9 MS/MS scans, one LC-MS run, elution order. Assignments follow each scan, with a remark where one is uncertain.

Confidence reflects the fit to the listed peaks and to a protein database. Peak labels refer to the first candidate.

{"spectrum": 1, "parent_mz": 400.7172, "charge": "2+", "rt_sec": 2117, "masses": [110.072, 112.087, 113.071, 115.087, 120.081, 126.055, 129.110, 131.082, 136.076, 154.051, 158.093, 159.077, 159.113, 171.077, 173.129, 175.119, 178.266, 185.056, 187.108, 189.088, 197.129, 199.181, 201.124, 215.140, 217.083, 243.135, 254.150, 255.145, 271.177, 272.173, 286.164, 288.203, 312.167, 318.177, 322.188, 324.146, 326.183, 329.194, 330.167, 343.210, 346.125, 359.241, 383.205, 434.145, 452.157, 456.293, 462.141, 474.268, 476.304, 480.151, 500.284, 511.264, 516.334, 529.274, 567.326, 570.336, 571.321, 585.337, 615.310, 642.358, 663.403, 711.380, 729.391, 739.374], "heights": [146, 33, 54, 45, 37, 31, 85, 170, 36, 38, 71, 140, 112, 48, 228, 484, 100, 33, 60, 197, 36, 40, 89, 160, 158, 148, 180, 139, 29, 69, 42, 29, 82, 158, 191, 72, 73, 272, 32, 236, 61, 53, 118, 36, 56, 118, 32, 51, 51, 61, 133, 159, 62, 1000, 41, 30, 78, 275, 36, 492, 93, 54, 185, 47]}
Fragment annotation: 112.087 = immonium R-NH3; 131.082 = a2; 158.093 = y1-NH3; 159.077 = b2; 173.129 = int SL-CO; 175.119 = y1; 201.124 = int SL; 215.140 = int LE-CO; 243.135 = int LE; 254.150 = b3-H2O; 255.145 = y2-NH3; 272.173 = y2; 312.167 = y3-NH3; 329.194 = y3; 330.167 = int SLE; 383.205 = y4-NH3; 511.264 = y5-H2O; 529.274 = y5; 642.358 = y6; 711.380 = y7-H2O; 729.391 = y7
ID: ASLEAGPR
Probability correct: 0.95
Modifications: none | Calculated mass: 799.4188 Da | Explained intensity: 56% | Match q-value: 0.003 | Order not fixed by the main ion series: E4-A5
Further peaks fit a co-eluting peptide: SEEIPAR (2+), giving 217.083 = b2; 343.210 = y3; 346.125 = b3; 456.293 = y4; 585.337 = y5

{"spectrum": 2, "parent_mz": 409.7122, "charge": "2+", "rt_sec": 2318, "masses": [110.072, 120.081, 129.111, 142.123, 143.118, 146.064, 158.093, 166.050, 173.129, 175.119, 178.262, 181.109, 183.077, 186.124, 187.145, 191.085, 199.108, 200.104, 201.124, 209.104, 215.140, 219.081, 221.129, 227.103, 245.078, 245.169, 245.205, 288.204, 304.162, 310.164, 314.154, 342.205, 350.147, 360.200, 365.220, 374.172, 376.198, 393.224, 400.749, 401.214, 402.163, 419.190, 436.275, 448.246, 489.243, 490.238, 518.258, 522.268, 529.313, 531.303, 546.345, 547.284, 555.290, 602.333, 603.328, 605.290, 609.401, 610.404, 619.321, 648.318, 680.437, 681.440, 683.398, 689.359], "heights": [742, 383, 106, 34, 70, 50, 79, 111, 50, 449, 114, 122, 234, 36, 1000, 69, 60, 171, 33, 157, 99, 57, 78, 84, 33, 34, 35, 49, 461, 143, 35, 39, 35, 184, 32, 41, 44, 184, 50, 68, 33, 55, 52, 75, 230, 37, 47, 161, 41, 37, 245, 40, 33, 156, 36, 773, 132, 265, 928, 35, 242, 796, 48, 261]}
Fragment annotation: 120.081 = immonium F; 158.093 = y1-NH3; 175.119 = y1; 183.077 = b2-NH3; 200.104 = b2; 310.164 = y5 2+; 374.172 = int PEF; 376.198 = y3-NH3; 393.224 = y3; 522.268 = y4; 619.321 = y5
ID: AQPEFAR
Probability correct: 0.55

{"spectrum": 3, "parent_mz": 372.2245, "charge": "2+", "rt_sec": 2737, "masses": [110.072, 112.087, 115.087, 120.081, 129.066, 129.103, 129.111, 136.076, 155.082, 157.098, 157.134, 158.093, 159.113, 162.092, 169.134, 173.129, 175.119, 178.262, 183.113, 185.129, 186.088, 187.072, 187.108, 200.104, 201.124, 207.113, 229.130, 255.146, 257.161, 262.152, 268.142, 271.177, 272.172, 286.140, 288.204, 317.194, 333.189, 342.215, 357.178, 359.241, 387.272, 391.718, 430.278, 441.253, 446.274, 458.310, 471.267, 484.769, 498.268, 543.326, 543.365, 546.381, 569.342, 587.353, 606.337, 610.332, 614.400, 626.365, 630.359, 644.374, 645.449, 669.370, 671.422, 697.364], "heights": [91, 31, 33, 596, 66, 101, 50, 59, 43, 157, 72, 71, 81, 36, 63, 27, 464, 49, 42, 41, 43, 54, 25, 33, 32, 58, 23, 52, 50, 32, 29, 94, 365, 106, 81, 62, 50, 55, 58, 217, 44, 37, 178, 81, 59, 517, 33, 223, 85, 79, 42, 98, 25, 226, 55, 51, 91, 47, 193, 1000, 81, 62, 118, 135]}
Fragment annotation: 112.087 = immonium R-NH3; 129.103 = a2; 157.098 = b2; 157.134 = int AI-CO; 158.093 = y1-NH3; 175.119 = y1; 185.129 = int AI; 187.072 = int GE; 271.177 = y2-NH3; 286.140 = b3; 288.204 = y2; 342.215 = y3-NH3; 357.178 = int GEVA; 359.241 = y3; 458.310 = y4; 569.342 = y5-H2O; 587.353 = y5; 626.365 = y6-H2O; 644.374 = y6
ID: VGEVAIR
Probability correct: 0.90
Modifications: none | Calculated mass: 742.4337 Da | Explained intensity: 47% | Order not fixed by the main ion series: none

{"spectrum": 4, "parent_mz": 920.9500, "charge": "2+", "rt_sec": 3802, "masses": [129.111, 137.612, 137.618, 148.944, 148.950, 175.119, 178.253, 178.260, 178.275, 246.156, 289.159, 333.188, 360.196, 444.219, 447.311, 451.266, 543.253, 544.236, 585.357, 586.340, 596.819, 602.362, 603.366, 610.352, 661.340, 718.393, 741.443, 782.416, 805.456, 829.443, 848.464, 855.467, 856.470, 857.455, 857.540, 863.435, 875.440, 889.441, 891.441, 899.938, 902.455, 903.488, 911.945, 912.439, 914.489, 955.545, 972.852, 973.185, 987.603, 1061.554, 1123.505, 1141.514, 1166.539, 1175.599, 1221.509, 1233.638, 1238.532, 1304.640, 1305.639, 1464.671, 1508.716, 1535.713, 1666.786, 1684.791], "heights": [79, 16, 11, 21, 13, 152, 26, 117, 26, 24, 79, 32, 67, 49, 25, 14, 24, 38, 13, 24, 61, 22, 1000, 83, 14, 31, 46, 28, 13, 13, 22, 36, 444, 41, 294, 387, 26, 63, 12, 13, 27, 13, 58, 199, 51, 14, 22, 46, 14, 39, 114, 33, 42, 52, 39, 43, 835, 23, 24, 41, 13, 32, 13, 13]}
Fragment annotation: none
ID: no peptide assigned

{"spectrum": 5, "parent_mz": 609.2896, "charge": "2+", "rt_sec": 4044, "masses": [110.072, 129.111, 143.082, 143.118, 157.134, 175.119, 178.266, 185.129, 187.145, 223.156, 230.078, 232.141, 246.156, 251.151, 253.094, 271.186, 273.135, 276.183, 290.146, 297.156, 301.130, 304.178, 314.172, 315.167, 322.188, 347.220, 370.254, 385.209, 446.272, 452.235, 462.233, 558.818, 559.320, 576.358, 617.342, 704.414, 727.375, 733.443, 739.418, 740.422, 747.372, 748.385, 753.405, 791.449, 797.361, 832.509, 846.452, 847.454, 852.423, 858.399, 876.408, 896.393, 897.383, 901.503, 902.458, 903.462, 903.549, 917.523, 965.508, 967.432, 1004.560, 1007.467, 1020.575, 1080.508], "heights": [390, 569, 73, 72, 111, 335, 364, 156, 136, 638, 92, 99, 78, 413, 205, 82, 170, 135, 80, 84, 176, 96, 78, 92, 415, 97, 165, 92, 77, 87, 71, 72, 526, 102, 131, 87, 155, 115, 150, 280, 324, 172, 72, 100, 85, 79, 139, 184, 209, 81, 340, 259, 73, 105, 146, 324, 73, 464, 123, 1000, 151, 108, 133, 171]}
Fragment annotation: 110.072 = immonium H; 175.119 = y1; 223.156 = a2; 251.151 = b2; 304.178 = b3-H2O; 322.188 = b3; 896.393 = b9; 967.432 = y9; 1080.508 = y10
ID: HIAGMSPSDFR
Probability correct: 0.70

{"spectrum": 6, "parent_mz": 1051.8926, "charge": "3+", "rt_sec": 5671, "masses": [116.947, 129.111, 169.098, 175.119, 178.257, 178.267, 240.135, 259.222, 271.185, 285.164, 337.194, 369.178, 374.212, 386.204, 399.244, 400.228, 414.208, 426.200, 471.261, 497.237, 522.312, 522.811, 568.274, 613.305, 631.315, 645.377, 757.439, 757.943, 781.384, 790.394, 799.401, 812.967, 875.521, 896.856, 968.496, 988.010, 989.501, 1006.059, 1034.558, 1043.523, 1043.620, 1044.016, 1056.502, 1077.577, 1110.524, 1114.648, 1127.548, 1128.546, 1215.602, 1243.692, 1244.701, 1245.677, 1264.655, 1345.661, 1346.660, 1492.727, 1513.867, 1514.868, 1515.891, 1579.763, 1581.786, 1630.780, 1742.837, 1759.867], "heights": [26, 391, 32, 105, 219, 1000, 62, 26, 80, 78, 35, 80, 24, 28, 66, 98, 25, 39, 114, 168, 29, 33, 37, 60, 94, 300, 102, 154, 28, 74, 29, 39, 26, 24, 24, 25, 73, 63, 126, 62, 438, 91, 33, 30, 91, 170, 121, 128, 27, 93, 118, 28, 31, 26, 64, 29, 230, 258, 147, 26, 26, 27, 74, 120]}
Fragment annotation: none
ID: no reliable match

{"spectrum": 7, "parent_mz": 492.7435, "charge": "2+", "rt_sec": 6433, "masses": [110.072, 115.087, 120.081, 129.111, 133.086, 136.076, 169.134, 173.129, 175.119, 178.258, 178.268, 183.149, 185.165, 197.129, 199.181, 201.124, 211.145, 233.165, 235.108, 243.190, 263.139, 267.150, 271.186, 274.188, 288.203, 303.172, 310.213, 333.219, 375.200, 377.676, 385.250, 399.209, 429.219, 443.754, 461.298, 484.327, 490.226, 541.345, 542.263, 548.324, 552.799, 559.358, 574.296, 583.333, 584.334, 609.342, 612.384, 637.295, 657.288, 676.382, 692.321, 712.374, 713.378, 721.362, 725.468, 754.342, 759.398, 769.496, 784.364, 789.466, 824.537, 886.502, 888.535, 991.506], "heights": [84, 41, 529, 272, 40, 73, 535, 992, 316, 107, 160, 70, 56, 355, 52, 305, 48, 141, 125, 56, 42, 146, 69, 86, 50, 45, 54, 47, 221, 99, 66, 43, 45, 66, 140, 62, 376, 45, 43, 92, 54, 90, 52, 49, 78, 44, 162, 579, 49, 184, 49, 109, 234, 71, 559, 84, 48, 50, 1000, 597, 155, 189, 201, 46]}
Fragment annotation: none
ID: none found

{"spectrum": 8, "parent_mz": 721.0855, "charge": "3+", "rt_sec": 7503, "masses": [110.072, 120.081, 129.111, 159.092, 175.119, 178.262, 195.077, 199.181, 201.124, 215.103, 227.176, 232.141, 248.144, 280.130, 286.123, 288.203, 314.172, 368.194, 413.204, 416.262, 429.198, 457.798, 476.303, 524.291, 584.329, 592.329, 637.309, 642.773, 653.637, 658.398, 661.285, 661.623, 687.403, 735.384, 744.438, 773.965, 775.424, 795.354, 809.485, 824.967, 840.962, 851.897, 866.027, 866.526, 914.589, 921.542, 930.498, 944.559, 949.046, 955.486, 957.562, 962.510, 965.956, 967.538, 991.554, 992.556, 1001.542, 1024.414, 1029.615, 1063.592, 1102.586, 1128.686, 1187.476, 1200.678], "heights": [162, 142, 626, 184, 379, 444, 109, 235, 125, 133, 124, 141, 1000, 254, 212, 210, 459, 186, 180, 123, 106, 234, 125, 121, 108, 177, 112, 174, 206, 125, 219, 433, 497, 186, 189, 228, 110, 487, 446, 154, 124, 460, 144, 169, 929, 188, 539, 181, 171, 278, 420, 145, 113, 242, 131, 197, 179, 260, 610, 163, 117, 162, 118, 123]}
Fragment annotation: none
ID: no peptide assigned

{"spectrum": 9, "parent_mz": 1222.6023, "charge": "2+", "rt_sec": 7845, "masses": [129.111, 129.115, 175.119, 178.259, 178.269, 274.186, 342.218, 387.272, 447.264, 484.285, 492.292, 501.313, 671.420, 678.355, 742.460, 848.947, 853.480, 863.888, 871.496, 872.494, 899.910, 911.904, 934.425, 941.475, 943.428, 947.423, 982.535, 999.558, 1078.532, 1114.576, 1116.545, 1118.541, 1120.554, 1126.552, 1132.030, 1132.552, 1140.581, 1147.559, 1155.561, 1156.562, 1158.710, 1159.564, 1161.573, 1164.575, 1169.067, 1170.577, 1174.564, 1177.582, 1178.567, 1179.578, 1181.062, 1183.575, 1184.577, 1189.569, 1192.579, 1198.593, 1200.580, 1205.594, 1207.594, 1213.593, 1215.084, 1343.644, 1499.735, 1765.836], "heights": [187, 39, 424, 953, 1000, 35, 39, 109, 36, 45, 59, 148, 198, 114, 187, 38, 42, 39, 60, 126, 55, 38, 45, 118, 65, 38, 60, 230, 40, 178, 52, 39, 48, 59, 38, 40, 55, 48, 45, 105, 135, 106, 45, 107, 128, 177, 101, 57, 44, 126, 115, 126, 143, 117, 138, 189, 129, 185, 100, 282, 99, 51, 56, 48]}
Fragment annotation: none
ID: unknown

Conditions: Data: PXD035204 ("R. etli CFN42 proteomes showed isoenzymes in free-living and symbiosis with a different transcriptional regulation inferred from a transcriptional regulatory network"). This one is from Rhizobium etli CFN 42. The sample: strain: CFN42; material: free-living cells; setting: free-living culture; time: 6 h growth; medium: minimal medium with ammonium chloride and succinate. Proteins were digested with trypsin. Instrument = LTQ; fragmentation = HCD.